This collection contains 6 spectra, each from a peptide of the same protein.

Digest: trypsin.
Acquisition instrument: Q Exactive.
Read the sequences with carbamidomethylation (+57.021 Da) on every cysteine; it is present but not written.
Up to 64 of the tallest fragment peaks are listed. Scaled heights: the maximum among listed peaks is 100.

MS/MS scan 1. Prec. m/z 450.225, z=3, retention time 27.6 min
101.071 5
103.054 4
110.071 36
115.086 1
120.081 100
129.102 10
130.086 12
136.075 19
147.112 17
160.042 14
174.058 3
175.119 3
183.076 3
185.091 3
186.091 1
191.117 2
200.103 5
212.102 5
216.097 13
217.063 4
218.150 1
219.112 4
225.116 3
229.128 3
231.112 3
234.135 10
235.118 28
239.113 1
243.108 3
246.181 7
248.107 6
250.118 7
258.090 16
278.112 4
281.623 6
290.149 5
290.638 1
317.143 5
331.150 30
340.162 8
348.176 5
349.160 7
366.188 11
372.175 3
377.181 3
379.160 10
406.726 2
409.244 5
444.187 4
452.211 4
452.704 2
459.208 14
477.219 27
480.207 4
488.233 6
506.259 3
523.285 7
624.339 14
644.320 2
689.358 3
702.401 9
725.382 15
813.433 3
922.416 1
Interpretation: HPNQFTTNYVK (0.99)
Assignments: y1 at 147.112, y2 at 246.181, y3 at 409.244, y4 at 523.285, y5 at 624.339, y6 at 725.382, b2 at 235.118, b3 at 349.160, b4 at 477.219, b4^2 at 239.113, y1-H2O at 129.102, y1-NH3 at 130.086, y4-NH3 at 506.259, b3-H2O at 331.150, b4-H2O at 459.208, b8-H2O at 922.416, int PN at 212.102, int TN at 216.097, int NQ at 243.108, int NY-CO at 250.118, int NY at 278.112, int TTN at 317.143, int PNQ at 340.162, int QFT at 377.181, int TNY at 379.160, int TTNY at 480.207, immonium Q at 101.071, immonium H at 110.071, immonium F at 120.081, immonium Y at 136.075

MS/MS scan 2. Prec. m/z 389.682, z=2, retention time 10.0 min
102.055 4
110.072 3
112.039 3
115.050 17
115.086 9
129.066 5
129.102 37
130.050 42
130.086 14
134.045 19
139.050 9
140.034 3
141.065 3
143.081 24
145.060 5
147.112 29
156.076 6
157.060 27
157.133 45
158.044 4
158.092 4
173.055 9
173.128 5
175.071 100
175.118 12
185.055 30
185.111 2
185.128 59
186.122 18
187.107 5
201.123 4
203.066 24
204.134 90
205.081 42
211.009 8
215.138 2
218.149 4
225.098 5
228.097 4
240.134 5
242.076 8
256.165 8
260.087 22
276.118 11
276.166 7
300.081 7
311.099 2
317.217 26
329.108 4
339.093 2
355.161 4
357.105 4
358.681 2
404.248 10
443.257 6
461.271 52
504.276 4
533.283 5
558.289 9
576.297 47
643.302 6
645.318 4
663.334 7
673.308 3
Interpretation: DSDGSIGK (0.99)
Assignments: y1 at 147.112, y2 at 204.134, y3 at 317.217, y4 at 404.248, y5 at 461.271, y6 at 576.297, y7 at 663.334, b2 at 203.066, y1-H2O at 129.102, y1-NH3 at 130.086, y2-H2O at 186.122, y2-NH3 at 187.107, y5-H2O at 443.257, y6-H2O at 558.289, y7-H2O at 645.318, b2-H2O at 185.055, b3-H2O at 300.081, b4-H2O at 357.105, a2 at 175.071, int GS at 145.060, int DG at 173.055, int SI-CO at 173.128, int SI at 201.123, int SDG-H2O at 242.076, int SDG at 260.087

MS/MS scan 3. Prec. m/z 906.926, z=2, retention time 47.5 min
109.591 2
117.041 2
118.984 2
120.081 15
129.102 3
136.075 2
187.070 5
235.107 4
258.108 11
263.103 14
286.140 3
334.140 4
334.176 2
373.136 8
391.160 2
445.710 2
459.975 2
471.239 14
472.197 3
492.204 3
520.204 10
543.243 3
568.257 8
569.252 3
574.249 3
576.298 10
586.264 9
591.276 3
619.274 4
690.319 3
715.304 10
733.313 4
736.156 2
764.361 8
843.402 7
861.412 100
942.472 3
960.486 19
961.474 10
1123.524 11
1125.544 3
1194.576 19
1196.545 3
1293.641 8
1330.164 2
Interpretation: FDAGEVAYVPGMGKDEK (0.99)
Assignments: y5 at 576.298, y7 at 764.361, y8 at 861.412, y9 at 960.486, y11 at 1194.576, y12 at 1293.641, b2 at 263.103, b3 at 334.140, b4 at 391.160, b5 at 520.204, b6 at 619.274, b7 at 690.319, y1-H2O at 129.102, y8-H2O at 843.402, y9-H2O at 942.472, a2 at 235.107, a6 at 591.276, int DA at 187.070, int AGE at 258.108, int GEV at 286.140, int VAY at 334.176, int DAGE at 373.136, int PGMGK at 471.239, int PGMGKD at 586.264, immonium F at 120.081, immonium Y at 136.075

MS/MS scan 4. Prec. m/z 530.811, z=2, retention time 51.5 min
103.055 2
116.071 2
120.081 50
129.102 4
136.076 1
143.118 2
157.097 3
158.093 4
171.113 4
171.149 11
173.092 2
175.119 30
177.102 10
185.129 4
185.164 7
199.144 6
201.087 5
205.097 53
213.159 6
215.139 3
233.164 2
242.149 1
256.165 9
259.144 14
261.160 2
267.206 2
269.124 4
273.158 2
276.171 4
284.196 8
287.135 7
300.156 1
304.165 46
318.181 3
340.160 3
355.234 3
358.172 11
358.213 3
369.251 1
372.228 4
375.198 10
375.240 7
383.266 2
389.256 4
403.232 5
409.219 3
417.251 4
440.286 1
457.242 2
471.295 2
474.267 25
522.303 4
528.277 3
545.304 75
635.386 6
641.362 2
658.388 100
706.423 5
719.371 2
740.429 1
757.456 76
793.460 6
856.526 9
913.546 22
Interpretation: FGVVLAVAER (0.99)
Assignments: y1 at 175.119, y3 at 375.198, y4 at 474.267, y5 at 545.304, y5^2 at 273.158, y6 at 658.388, y8 at 856.526, y9 at 913.546, b2 at 205.097, b3 at 304.165, b4 at 403.232, b8 at 757.456, y1-NH3 at 158.093, y2-NH3 at 287.135, y3-NH3 at 358.172, y4-NH3 at 457.242, y5-NH3 at 528.277, y6-NH3 at 641.362, y7-NH3 at 740.429, a2 at 177.102, a3 at 276.171, a4 at 375.240, int GV-CO at 129.102, int AV-CO at 143.118, int GV at 157.097, int AV at 171.113, int VV-CO at 171.149, int AE-CO at 173.092, int LA at 185.129, int VL-CO at 185.164, int VV at 199.144, int AE at 201.087, int VL at 213.159, int AVA at 242.149, int GVV at 256.165, int VLA at 284.196, int VAE at 300.156, int LAVA at 355.234, int GVVL at 369.251, int VVLA at 383.266, immonium F at 120.081

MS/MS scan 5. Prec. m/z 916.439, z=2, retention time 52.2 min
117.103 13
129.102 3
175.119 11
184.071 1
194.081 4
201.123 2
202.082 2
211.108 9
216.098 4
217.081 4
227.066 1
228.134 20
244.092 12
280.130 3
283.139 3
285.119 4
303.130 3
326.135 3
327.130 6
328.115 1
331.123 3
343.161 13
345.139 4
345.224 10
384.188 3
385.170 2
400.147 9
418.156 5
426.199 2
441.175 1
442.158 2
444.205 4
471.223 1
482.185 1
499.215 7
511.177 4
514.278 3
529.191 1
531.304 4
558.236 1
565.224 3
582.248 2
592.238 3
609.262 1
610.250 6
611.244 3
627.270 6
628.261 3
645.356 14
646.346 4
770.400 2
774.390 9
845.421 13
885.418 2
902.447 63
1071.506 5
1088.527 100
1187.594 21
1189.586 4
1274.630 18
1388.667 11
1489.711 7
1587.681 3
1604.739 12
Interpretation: VQDTNSVWGAENWGLR (0.99)
Assignments: y1 at 175.119, y3 at 345.224, y4 at 531.304, y6 at 774.390, y7 at 845.421, y8 at 902.447, y9 at 1088.527, y10 at 1187.594, y11 at 1274.630, y12 at 1388.667, y13 at 1489.711, y14 at 1604.739, b2 at 228.134, b3 at 343.161, b4 at 444.205, y4-NH3 at 514.278, y8-NH3 at 885.418, y9-NH3 at 1071.506, b2-NH3 at 211.108, b3-NH3 at 326.135, b4-H2O at 426.199, b6-H2O at 627.270, b6-NH3 at 628.261, int NS-H2O at 184.071, int NS at 202.082, int TN at 216.098, int DT at 217.081, int QD at 244.092, int TNS-H2O at 285.119, int TNS at 303.130, int QDT-H2O at 327.130, int DTN at 331.123, int QDT at 345.139, int DTNS at 418.156

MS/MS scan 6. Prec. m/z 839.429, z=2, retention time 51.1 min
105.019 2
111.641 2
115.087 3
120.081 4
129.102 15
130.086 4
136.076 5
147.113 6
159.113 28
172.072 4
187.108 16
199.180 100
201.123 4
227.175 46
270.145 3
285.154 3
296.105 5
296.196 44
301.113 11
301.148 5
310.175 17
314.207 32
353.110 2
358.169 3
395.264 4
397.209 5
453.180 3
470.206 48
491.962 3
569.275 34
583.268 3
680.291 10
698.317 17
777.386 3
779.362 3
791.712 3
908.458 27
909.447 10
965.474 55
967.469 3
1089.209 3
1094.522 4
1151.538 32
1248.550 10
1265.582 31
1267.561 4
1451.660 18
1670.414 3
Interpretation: IISVNGEGPLEVCYK (0.99)
Assignments: y1 at 147.113, y2 at 310.175, y3 at 470.206, y4 at 569.275, y5 at 698.317, y7 at 908.458, y8 at 965.474, y9 at 1094.522, y10 at 1151.538, y11 at 1265.582, b2 at 227.175, b3 at 314.207, y1-H2O at 129.102, y1-NH3 at 130.086, y3-NH3 at 453.180, y11-NH3 at 1248.550, b3-H2O at 296.196, b4-H2O at 395.264, a2 at 199.180, int SV-CO at 159.113, int NG at 172.072, int SV at 187.108, int IS at 201.123, int NGE at 301.113, int SVN at 301.148, int SVNG at 358.169, int EGPL at 397.209, immonium Y at 136.076

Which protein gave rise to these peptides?
Alpha-glucosidase (R4WDP5).

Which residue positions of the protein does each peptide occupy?
IISVNGEGPLEVCYK (109-123), FGVVLAVAER (158-167), DSDGSIGK (343-350), FDAGEVAYVPGMGKDEK (390-406), HPNQFTTNYVK (412-422), VQDTNSVWGAENWGLR (448-463).

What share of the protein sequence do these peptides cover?
They account for 77 of the protein's 634 residues (12%).